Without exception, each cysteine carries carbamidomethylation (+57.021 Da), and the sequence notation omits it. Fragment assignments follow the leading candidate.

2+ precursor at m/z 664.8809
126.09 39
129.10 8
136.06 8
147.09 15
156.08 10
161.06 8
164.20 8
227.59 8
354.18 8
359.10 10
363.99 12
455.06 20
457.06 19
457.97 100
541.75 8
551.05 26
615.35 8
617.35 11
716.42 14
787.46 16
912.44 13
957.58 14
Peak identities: 617.35 = y7+, 716.42 = y8+ +V, 787.46 = y9+ +A, 129.10 = a2+
First choice: GVATAAAAVTAAGAVK
Assignment confidence: tentative
Observed mass: 1327.747 Da

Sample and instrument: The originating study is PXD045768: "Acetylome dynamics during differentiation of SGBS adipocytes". The sample originates from Homo sapiens. Enzymatic digestion was performed using trypsin. Spectra were acquired on Q Exactive HF.